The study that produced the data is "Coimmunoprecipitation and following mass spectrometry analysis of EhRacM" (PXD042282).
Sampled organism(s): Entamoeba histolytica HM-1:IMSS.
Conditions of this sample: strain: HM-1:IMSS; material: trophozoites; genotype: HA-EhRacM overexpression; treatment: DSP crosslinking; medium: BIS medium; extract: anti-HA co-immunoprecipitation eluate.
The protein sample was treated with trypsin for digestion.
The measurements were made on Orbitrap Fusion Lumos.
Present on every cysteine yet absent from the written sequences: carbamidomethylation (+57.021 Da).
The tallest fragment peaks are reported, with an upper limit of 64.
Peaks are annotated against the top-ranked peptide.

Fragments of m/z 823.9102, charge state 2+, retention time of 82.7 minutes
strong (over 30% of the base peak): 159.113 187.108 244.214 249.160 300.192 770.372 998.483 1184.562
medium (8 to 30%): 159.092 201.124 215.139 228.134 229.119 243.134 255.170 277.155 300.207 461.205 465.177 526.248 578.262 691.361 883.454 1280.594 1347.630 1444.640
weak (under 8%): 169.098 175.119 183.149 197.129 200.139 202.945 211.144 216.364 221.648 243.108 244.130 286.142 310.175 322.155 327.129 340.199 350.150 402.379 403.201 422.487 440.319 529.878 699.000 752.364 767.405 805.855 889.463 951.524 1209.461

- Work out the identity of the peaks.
  310.175  y2 +YK
526.248  y4 +SE
770.372  y6 +PF
883.454  y7 +I
998.483  y8 +D
1184.562  y9 +W
1347.630  y10 +Y
187.108  b2 +SV
300.192  b3 +I
752.364  y6-H2O
169.098  b2-H2O
159.113  a2
183.149  internal-IP-CO
201.124  internal-DI-CO
211.144  internal-IP
229.119  internal-DI
249.160  internal-IY-CO
277.155  internal-IY
322.155  internal-YW-CO
350.150  internal-YW
461.205  internal-PFSE
465.177  internal-YWD
578.262  internal-IYWD
159.092  W immonium

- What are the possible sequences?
  SVIYWDIPFSEYK
Reliability: very high